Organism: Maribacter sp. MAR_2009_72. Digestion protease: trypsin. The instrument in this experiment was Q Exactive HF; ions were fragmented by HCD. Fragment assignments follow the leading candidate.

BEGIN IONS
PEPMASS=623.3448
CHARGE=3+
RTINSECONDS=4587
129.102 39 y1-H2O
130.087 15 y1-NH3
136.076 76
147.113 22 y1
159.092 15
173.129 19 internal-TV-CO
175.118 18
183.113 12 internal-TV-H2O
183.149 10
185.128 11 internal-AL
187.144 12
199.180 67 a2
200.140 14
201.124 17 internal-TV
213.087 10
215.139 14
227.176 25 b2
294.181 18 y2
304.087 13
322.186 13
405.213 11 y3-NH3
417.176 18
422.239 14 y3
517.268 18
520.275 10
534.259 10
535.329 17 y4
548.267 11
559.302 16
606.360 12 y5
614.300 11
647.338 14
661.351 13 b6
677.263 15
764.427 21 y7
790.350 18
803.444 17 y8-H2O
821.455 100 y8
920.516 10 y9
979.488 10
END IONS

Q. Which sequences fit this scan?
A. LIDFTAVSTVGGTALQFK (0.99)

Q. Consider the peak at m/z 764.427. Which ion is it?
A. m/z 764.427: y7, the last 7 residues (GTALQFK), charge 1+.

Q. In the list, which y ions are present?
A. y1, y2, y3, y4, y5, y7, y8 and y9.

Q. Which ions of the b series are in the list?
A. b2 and b6.

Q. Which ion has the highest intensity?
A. The signal at m/z 821.455 corresponds to y8, namely the last 8 residues (GGTALQFK), charge 1+.